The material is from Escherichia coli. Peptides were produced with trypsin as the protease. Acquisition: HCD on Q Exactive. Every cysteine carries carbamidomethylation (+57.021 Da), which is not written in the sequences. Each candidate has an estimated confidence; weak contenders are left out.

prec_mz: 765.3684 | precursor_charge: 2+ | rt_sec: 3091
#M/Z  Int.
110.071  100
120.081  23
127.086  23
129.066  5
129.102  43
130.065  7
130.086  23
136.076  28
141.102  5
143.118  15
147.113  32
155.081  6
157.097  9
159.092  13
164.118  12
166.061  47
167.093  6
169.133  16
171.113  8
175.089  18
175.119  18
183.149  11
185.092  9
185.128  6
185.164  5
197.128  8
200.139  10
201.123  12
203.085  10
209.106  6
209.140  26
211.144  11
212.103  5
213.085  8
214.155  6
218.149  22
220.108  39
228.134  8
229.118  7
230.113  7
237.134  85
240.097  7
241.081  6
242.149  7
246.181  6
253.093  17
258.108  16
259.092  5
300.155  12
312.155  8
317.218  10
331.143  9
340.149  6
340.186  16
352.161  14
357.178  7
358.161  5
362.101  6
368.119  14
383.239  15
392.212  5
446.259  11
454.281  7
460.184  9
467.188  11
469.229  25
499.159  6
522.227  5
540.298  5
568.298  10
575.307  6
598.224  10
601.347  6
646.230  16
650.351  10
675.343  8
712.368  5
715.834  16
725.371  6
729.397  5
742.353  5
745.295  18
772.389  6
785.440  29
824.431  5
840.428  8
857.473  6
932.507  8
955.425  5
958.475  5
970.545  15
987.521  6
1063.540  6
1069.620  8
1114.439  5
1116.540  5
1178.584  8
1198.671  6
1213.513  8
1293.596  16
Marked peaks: imm. H at 110.07; b2 at 237.13; y1-H2O at 129.10; y1 at 147.11; y7 at 785.44; a2 at 209.14; internal-PLEE at 469.23; y1-NH3 at 130.09; imm. F at 120.08; y2 at 218.15; b6 at 745.30; internal-PLE at 340.19; y12++ at 715.83; y11 at 1293.60; internal-HDD at 368.12; b3 at 352.16; internal-EVA at 300.16; y2-NH3 at 201.12; y4 at 446.26; b4 at 467.19; internal-PLEEV at 568.30; y3 at 317.22; b5 at 598.22; y2-H2O at 200.14; y10 at 1178.58; b10 at 1213.51; y8 at 932.51; internal-DDM at 362.10; y5 at 575.31; internal-HDDM at 499.16; internal-EEV-H2O at 340.15; y9 at 1063.54; internal-EEV at 358.16; b8 at 955.43
Peptide call: VHDDMFPLEEVAK (0.99)
PTMs: none
Elemental formula: C68H104N16O22S
Monoisotopic mass: 1528.7232 Da
Intensity explained: 50%
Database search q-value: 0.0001
Source protein: Exodeoxyribonuclease III (xthA, P09030)
Position in protein: 37-49
Precursor neutral mass: 1528.722 Da
Order not shown by the fragments: P7-L8
Probably co-isolated: AMQEVLQQFAHVK [z=2] - b2 at 203.09; y2 at 246.18; b3 at 331.14; y3 at 383.24; b4 at 460.18; y5 at 601.35; y8 at 970.55; y9 at 1069.62